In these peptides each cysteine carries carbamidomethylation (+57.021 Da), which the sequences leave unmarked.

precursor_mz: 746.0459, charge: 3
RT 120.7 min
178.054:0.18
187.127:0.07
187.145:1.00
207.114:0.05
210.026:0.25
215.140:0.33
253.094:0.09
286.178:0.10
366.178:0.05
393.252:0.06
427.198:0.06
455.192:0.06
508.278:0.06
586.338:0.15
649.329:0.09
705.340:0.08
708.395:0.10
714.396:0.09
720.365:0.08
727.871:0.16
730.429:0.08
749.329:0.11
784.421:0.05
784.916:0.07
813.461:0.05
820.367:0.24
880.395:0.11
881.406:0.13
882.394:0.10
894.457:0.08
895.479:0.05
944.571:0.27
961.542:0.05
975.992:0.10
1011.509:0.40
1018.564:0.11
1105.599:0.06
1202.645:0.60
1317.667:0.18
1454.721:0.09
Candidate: TIAYGYIHDPSGGPVSLDFVK - 0.99
Mods: none; Chemical formula: C104H154N24O31; Error: -2.4 ppm; Explained intensity: 63%; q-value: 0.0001; From protein: Sarcosine dehydrogenase, mitochondrial (SARDH, Q9UL12); Location: 864-884; Taxon: Homo sapiens; Observed mass: 2235.116 Da; Residues the ladder does not order: T1-I2, G5-Y6, G13-V15, S16-L17, F19-K21
What each peak is: 187.145 -> a2, 1202.645 -> y12, 1011.509 -> y19^2, 215.140 -> b2, 1317.667 -> y13, 727.871 -> y14^2, 1018.564 -> y10, 708.395 -> y6, 286.178 -> b3, 975.992 -> y18^2, 1454.721 -> y14, 253.094 -> HD internal, 894.457 -> y17^2, 784.916 -> y15^2+i, 508.278 -> y4, 1105.599 -> y11, 455.192 -> AYGY internal, 393.252 -> y3, 961.542 -> y9, 784.421 -> y15^2, 366.178 -> IHD internal

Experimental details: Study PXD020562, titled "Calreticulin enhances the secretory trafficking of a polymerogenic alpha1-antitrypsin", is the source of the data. Origin (species): Homo sapiens. The sample: strain: Huh7.5; material: hepatoma cells; treatment: transfected with eYFP-ATZ; extract: GFP-Trap pull-down of eYFP-ATZ. The peptides come from proteins digested with trypsin. Fragmentation method: HCD.